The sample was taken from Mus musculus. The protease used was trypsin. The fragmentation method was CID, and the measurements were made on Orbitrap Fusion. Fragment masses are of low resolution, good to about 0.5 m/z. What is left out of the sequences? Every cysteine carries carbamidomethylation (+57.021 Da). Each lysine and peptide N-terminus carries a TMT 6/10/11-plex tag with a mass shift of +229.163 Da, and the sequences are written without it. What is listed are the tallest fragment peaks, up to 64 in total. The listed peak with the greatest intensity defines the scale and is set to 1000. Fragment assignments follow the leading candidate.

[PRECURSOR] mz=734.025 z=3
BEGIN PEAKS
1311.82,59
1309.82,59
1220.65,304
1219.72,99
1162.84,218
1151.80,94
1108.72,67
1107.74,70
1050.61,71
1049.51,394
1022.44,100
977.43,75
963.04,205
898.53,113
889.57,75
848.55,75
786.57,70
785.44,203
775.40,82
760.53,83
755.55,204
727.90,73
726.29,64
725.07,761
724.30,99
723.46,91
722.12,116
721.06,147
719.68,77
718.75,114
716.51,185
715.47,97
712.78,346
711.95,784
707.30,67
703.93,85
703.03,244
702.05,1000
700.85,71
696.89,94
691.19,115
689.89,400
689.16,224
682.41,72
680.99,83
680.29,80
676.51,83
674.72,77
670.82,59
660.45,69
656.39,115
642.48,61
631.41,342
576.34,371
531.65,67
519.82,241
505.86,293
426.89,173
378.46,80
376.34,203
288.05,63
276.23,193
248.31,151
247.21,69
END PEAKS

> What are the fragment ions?
276.23 is y2 +TR | 631.41 is y5 +PEE | 760.53 is y6 +E | 1049.51 is y8 +CE | 723.46 is y11(2+) +PWL | 755.55 is b5 | 378.46 is b5(2+) | 426.89 is b6(2+) +P | 519.82 is b7(2+) +W | 1151.80 is b8 +L | 576.34 is b8(2+) | 1311.82 is b9 +C | 656.39 is b9(2+) | 721.06 is b10(2+) +E | 785.44 is b11(2+) +E | 898.53 is b13(2+) +PE | 963.04 is b14(2+) +E | 711.95 is b10-H2O(2+) | 1050.61 is y8 13C

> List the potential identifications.
RGTPNPWLCEEPEETR
Conf.: firm